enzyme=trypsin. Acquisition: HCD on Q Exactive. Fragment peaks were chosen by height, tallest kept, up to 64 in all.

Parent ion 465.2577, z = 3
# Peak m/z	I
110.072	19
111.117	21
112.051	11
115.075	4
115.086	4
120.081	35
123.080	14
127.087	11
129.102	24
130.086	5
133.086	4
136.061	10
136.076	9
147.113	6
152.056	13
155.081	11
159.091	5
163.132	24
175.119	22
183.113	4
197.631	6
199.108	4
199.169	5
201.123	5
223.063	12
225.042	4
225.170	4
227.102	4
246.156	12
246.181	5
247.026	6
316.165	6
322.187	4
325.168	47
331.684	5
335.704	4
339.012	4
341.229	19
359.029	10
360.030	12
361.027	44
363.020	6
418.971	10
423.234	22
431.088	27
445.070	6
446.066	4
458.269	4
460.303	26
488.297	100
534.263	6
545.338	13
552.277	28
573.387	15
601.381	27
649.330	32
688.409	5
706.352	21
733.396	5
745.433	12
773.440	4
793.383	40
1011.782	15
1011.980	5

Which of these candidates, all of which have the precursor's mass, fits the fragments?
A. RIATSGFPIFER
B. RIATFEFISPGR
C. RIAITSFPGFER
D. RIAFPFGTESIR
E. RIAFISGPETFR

E, RIAFISGPETFR. In terms of matched b and y ions, the counts are 3 for A, 2 for B, 2 for C, 3 for D and 13 for E.

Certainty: 99%
Identified fragments:
F immonium	120.081
b2-NH3 2+	127.087
internal GP	155.081
y1	175.119
internal IS-H2O	183.113
internal PE-CO	199.108
internal IS	201.123
internal PE	227.102
y5-H2O 2+	316.165
y2	322.187
y5 2+	325.168
b6-H2O 2+	335.704
b3	341.229
y3	423.234
a4	460.303
b4	488.297
y4-H2O	534.263
y4	552.277
a5	573.387
b5	601.381
y5	649.330
b6	688.409
y6	706.352
b7	745.433
y7	793.383